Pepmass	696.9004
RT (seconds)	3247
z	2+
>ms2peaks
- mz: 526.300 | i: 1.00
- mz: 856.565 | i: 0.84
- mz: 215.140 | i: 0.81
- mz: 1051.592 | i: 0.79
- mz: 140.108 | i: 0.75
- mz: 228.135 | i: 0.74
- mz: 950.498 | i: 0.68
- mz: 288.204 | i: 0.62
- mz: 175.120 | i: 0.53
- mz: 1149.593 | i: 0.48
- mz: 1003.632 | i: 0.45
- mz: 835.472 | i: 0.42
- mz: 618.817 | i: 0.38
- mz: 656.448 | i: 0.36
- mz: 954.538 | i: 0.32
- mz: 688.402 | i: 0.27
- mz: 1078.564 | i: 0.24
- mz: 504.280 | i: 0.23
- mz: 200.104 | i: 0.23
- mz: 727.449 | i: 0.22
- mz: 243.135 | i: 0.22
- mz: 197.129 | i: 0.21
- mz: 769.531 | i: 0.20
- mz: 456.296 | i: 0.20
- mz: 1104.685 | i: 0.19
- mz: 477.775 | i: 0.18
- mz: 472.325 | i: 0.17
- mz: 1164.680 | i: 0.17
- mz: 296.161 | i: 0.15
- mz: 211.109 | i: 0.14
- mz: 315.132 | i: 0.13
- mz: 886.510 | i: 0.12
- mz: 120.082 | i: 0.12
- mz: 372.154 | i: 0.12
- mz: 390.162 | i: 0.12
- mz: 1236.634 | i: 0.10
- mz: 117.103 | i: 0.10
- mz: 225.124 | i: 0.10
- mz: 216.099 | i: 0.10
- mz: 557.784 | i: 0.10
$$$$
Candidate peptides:
* SSNTFSIK(prop)K(prop)IR | 0.90
Precursor error: +6.4 ppm | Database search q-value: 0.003 | Source protein: Probable ATP-dependent RNA helicase DDX49 (DDX49, Q9Y6V7) | Residues: 137-147 | Measured neutral mass: 1391.786 Da
Assigned peaks: 175.120: y1; 288.204: y2; 472.325: y3; 656.448: y4; 769.531: y5; 856.565: y6; 1003.632: y7; 1104.685: y8; 390.162: b4; 372.154: b4-H2O; 120.082: imm F

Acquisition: The sample comes from Homo sapiens. Sample details: strain: U2OS; material: cells (histone gel bands from total extract). Digestion: trypsin. Acquisition: HCD on Q Exactive HF.